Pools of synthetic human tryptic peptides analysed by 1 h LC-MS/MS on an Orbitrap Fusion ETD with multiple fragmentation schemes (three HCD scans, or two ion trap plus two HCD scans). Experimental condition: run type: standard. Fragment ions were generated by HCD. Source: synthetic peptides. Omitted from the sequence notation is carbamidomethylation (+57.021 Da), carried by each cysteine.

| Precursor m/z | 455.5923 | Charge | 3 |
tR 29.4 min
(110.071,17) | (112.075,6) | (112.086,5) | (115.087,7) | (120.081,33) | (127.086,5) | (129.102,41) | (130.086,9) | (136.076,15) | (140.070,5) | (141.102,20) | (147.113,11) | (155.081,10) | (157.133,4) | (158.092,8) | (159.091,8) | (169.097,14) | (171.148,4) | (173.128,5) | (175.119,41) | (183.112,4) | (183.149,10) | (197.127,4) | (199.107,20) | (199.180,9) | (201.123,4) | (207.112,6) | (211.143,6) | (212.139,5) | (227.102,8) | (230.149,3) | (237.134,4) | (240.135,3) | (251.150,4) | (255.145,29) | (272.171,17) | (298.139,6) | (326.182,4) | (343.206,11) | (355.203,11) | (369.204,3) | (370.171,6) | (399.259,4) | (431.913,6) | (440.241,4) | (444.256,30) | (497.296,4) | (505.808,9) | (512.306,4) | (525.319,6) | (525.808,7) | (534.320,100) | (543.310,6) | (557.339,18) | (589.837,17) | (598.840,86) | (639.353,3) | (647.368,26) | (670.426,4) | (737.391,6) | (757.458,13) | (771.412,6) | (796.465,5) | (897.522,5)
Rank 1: APEGPRSLLTAPR
P(correct): 0.99
Alternative assignments: none
Monoisotopic mass: 1363.7572 Da | Precursor mass error: -1.6 ppm | Stretches of unproven order: P5-R6
Explained peaks: 534.320 -> y10++, 598.840 -> y11++, 175.119 -> y1+, 444.256 -> y4+, 255.145 -> y2-NH3+, 647.368 -> y12++, 141.102 -> a2+, 199.107 -> int(PE-CO), 557.339 -> y5+, 272.171 -> y2+, 589.837 -> y11-H2O++, 169.097 -> b2+, 757.458 -> y7+, 343.206 -> y3+, 155.081 -> int(GP), 505.808 -> y9++, 158.092 -> y1-NH3+, 227.102 -> int(PE), 525.808 -> y10-NH3++, 431.913 -> y12+++, 525.319 -> y10-H2O++, 298.139 -> b3+, 112.086 -> R-NH3 immonium, 173.128 -> int(SL-CO), 127.086 -> int(GP-CO), 326.182 -> y3-NH3+, 670.426 -> y6+, 201.123 -> int(SL), 183.112 -> int(SL-H2O), 399.259 -> int(LLTA), 497.296 -> y9-NH3++